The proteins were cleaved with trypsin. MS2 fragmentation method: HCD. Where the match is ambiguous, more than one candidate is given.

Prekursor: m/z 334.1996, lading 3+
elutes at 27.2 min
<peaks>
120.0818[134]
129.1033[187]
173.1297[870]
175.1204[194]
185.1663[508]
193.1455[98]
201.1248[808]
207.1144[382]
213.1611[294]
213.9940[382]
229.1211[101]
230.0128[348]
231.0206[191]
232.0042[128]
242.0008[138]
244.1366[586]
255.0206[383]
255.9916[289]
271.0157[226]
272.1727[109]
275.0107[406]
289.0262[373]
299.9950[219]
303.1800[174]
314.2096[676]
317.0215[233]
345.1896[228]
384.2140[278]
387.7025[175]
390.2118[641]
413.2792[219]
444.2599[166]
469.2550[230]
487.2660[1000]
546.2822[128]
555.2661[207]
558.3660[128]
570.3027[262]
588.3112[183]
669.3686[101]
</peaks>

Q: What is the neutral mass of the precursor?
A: The m/z less the proton mass (1.00728), all multiplied by 3, is 999.577 Da.

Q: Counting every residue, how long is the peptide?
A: Peptide length = 9 residues.

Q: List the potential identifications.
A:
  TVIVTPSQR: 0.99

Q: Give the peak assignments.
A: {"a2": 173.1297, "y1": 175.1204, "internal VI-CO": 185.1663, "b2": 201.1248, "internal VI": 213.1611, "y4^2+": 244.1366, "y2": 303.1800, "b3": 314.2096, "y3": 390.2118, "b4": 413.2792, "y4-H2O": 469.2550, "y4": 487.2660, "y5-H2O": 570.3027, "y5": 588.3112, "y6-H2O": 669.3686}

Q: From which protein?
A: Phosphoenolpyruvate carboxykinase [GTP], mitochondrial (PCK2, Q16822), residues 109 to 117.